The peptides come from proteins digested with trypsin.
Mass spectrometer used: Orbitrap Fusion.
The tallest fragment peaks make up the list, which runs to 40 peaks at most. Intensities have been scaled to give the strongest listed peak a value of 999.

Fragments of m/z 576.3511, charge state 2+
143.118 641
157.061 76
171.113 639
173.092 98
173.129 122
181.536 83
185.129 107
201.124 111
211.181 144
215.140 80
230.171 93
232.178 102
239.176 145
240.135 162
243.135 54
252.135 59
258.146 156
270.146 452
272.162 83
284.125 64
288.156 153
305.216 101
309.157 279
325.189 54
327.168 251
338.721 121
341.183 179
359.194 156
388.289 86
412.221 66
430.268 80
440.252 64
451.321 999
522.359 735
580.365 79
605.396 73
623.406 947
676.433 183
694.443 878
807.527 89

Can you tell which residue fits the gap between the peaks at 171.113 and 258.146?
Gap 87.033: serine (S), residue mass 87.032.

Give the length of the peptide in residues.
It has 9 residues.

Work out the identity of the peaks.
451.32	y1 +K[TMTpro]
522.36	y2 +A
623.41	y3 +T
694.44	y4 +A
807.53	y5 +L
171.11	b2 +AV
258.15	b3 +S
605.40	y3-H2O
676.43	y4-H2O
338.72	y4-H2O++
240.14	b3-H2O
327.17	b4-H2O
440.25	b5-H2O
143.12	a2
173.09	AT internal
173.13	SL-CO internal
185.13	LA internal
201.12	SL internal
270.15	SSL-H2O internal
272.16	SLA internal
288.16	SSL internal
359.19	SSLA internal
305.22	whole tag

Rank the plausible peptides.
AVSSLATAK[TMTpro]
Assignment confidence: very high

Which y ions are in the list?
y1, y2, y3, y4 and y5.

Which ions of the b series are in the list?
b2 and b3.